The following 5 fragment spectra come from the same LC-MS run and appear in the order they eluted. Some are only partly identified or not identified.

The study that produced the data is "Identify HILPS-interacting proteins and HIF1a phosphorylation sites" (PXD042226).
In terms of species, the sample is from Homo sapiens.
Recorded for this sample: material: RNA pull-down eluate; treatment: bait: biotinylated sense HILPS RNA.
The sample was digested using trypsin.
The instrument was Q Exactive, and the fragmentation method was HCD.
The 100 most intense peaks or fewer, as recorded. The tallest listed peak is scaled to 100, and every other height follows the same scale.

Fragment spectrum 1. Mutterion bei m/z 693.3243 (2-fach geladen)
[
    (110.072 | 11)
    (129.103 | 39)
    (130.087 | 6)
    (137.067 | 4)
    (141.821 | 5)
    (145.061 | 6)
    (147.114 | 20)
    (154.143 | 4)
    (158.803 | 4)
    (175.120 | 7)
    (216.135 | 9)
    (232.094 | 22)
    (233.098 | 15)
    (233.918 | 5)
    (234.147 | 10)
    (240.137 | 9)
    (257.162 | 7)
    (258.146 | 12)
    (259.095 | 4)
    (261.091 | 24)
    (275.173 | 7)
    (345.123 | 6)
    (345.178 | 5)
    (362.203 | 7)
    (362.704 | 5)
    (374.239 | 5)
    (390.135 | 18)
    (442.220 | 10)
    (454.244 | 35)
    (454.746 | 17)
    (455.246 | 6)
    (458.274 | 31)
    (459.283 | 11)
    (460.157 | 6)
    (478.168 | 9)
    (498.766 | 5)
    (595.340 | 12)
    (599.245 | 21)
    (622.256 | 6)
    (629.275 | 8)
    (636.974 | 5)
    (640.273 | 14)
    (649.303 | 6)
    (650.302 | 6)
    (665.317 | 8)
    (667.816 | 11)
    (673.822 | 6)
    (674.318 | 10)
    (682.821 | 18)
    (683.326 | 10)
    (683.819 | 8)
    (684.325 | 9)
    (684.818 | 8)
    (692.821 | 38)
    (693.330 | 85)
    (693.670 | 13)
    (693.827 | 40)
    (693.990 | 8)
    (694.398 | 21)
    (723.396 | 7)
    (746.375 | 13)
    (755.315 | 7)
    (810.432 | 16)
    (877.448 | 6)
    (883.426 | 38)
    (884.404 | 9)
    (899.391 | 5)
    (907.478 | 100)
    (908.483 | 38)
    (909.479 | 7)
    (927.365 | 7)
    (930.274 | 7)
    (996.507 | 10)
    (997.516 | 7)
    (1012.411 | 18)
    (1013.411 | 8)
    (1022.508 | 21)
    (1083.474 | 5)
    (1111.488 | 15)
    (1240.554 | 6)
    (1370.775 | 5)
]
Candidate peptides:
* MEELHN(deam)QEVQK - medium
* MEELHNQ(deam)EVQK - very low
What each peak is for the first candidate:
693.330 → p++
693.827 → p++ isotope
129.103 → y1-H2O+
883.426 → y7+
261.091 → b2+
147.114 → y1+
1012.411 → b8+
390.135 → b3+
1111.488 → b9+
640.273 → b5+
746.375 → y6+
258.146 → y2-NH3+
110.072 → Imm-H
996.507 → y8+
442.220 → y7++
1013.411 → b8+ isotope
684.818 → p-NH3++
755.315 → b6+
257.162 → y2-H2O+
997.516 → y8+ isotope
275.173 → y2+
130.087 → y1-NH3+
622.256 → b5-H2O+
374.239 → y3+
498.766 → y8++

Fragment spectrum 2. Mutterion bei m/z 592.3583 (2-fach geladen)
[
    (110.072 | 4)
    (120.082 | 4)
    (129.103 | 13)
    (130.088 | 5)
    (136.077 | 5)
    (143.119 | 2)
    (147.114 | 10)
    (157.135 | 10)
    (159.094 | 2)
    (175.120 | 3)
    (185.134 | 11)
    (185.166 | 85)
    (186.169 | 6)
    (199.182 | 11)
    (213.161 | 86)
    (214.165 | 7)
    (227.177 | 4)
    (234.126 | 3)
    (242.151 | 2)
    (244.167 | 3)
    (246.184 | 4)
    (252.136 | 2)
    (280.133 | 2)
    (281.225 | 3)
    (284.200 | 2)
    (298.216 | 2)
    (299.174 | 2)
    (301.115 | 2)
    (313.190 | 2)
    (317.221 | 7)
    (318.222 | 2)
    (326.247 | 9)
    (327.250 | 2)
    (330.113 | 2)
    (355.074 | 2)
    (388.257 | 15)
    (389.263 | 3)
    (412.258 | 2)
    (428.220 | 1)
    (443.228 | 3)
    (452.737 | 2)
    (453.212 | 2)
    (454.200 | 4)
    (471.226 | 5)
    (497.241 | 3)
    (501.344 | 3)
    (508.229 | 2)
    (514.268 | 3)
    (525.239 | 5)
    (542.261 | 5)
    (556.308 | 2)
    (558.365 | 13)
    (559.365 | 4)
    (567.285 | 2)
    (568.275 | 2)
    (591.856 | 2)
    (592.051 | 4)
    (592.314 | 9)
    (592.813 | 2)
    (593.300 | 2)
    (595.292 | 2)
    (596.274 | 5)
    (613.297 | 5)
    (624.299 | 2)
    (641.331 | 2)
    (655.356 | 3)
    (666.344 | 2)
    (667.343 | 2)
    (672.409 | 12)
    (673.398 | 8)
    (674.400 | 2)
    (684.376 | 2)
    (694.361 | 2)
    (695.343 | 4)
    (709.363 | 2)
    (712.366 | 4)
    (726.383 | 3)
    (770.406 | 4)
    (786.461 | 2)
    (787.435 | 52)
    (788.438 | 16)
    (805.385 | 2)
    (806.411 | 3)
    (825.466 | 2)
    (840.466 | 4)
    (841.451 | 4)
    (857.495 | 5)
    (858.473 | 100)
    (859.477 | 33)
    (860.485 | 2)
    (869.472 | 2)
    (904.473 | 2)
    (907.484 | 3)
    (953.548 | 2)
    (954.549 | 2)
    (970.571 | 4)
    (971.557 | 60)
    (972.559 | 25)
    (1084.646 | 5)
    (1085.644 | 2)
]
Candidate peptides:
* VLIAN(deam)NGIAAVK - low
* VLIANN(deam)GIAAVK - low
What each peak is for the first candidate:
858.473 → y9+
213.161 → b2+
185.166 → a2+
971.557 → y10+
787.435 → y8+
859.477 → y9+ isotope
972.559 → y10+ isotope
788.438 → y8+ isotope
388.257 → y4+
558.365 → y6+
129.103 → y1-H2O+
672.409 → y7+
199.182 → LI-CO internal
147.114 → y1+
326.247 → b3+
317.221 → y3+
214.165 → b2+ isotope
186.169 → a2+ isotope
1084.646 → y11+
130.088 → y1-NH3+
227.177 → LI internal
841.451 → y9-NH3+
559.365 → y6+ isotope
770.406 → y8-NH3+
246.184 → y2+
389.263 → y4+ isotope
501.344 → y5+
313.190 → GIAA internal
327.250 → b3+ isotope
860.485 → y9+ 2nd isotope
298.216 → LIA internal
1085.644 → y11+ isotope
242.151 → GIA internal
301.115 → AN(deam)N internal
666.344 → b7-NH3+
318.222 → y3+ isotope

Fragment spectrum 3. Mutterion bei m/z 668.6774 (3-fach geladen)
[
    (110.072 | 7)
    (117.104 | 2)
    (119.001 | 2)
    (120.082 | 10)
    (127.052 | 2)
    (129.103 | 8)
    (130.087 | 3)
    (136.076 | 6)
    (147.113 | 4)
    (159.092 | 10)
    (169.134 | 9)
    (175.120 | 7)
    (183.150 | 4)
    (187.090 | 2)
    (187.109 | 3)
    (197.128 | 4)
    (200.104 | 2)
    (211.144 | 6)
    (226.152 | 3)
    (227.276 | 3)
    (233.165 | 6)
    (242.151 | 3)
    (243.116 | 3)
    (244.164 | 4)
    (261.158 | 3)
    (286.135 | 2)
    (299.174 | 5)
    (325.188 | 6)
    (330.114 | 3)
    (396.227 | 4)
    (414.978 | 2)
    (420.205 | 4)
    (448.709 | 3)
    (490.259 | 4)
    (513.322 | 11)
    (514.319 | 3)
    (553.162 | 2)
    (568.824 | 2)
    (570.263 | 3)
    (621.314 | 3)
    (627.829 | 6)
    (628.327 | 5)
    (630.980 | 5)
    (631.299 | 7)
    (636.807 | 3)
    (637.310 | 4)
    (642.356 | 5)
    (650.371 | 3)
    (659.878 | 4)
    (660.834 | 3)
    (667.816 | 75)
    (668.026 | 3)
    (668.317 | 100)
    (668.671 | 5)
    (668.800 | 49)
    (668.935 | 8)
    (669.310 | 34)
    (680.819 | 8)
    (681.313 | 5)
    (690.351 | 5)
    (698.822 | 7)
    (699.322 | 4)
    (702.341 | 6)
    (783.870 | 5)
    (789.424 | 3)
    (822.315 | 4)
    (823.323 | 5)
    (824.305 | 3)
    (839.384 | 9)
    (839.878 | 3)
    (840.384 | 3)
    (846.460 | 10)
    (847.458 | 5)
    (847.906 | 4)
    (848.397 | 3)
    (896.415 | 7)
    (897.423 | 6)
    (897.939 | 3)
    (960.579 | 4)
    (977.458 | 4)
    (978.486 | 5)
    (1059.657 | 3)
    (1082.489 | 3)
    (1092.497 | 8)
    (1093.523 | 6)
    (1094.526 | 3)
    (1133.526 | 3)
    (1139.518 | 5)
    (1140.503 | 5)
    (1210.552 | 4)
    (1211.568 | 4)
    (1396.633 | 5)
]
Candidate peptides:
* IPVQAVWAGWGHASE(cam)NPK - medium
What each peak is:
159.092 → Imm-W
839.384 → y7+
129.103 → y1-H2O+
698.822 → y12++
110.072 → Imm-H
896.415 → y8+
631.299 → y5+
211.144 → b2+
897.423 → y8+ isotope
702.341 → y6+
325.188 → PVQ internal
630.980 → y17+++
783.870 → y14++
1139.518 → y10+
1396.633 → y12+
668.671 → p+++
420.205 → y7++
1210.552 → y11+
183.150 → a2+
244.164 → y2+
699.322 → y12++ isotope
147.113 → y1+
847.906 → y15++
840.384 → y7+ isotope
130.087 → y1-NH3+
226.152 → y2-H2O+
448.709 → y8++
1082.489 → y9+
570.263 → y10++

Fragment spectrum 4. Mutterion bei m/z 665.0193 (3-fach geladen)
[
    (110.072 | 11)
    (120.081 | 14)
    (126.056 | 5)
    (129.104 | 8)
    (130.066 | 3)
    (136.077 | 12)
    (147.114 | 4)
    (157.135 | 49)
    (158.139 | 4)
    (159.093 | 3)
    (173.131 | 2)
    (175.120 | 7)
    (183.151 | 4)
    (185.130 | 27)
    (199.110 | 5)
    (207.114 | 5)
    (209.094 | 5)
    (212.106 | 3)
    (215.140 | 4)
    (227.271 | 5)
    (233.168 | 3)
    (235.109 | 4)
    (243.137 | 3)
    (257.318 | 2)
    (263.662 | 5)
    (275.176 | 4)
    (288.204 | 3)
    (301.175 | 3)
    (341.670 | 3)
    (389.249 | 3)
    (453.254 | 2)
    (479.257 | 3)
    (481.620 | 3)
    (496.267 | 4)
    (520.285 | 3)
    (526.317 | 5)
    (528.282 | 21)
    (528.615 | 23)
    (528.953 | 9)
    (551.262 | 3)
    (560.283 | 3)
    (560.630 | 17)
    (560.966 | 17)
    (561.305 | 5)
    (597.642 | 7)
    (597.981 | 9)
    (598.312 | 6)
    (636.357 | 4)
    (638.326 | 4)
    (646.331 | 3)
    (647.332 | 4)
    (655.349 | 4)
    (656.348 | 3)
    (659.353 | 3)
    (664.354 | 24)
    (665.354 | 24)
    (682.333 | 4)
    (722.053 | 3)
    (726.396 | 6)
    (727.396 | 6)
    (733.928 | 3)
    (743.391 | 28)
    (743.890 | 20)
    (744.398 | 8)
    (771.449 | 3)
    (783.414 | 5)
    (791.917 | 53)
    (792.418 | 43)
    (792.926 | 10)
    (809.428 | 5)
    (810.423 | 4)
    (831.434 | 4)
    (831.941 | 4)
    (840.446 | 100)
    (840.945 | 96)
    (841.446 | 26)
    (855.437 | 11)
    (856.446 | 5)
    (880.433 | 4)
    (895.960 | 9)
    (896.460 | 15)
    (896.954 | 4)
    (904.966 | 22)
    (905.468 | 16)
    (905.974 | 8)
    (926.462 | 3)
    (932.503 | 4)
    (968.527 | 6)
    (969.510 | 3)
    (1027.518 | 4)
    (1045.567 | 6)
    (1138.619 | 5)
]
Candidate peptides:
* AIEPPPLDAVIEAEHTLR, carrying a sodium ion in place of a proton (+21.982 Da) at an undetermined site - fairly high
What each peak is:
840.446 → y15++
840.945 → y15++ isotope
791.917 → y14++
157.135 → a2+
792.418 → y14++ isotope
743.391 → y13++
185.130 → b2+
841.446 → y15++ 2nd isotope
904.966 → y16++
743.890 → y13++ isotope
560.966 → y15+++ isotope
560.630 → y15+++
905.468 → y16++ isotope
896.460 → y16-NH3++
855.437 → b8+
110.072 → Imm-H
792.926 → y14++ 2nd isotope
895.960 → y16-H2O++
744.398 → y13++ 2nd isotope
905.974 → y16++ 2nd isotope
175.120 → y1+
726.396 → y6+
968.527 → y8+
783.414 → y14-NH3++
526.317 → y4+
1138.619 → b11+
263.662 → y4++
856.446 → b8+ isotope
561.305 → y15+++ 2nd isotope
655.349 → y5+
831.434 → y15-H2O++
158.139 → a2+ isotope
896.954 → y16-NH3++ isotope
215.140 → TL internal
638.326 → y11++
831.941 → y15-H2O++ isotope
926.462 → b9+
288.204 → y2+
389.249 → y3+
656.348 → y5+ isotope
659.353 → p-NH3+++
243.137 → IE internal

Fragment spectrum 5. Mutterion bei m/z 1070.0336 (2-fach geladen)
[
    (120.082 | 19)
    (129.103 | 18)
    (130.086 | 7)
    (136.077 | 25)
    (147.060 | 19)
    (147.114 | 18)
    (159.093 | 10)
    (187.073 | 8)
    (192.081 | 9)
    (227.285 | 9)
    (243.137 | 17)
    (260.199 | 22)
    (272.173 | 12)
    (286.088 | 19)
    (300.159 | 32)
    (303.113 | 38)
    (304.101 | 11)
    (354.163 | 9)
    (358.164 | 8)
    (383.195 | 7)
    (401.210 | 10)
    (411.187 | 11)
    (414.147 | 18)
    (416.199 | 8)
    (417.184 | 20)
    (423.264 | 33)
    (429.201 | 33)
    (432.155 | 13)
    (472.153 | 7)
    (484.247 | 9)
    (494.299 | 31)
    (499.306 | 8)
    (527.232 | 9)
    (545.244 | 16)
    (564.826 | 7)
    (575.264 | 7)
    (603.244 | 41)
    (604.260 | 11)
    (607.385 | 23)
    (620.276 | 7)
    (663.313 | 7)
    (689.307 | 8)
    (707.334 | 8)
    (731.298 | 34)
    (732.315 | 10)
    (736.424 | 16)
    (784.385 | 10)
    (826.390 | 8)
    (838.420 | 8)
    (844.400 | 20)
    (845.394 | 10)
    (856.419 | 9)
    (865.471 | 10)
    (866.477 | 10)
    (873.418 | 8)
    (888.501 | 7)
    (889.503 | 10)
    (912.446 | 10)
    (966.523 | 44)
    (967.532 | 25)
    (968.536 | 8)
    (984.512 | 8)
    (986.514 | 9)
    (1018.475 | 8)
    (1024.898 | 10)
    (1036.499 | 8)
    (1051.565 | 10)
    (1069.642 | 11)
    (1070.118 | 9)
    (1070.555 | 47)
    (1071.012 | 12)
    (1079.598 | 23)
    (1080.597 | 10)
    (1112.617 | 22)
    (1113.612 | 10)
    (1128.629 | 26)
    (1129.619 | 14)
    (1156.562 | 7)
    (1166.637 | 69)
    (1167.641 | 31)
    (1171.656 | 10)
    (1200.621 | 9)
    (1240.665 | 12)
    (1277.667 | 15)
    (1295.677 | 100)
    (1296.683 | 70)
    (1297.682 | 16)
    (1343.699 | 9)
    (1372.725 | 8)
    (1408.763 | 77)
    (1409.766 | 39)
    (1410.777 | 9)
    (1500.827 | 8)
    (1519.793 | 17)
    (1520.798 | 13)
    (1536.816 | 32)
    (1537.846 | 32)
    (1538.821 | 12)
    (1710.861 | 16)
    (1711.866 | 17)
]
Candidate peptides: no reliable match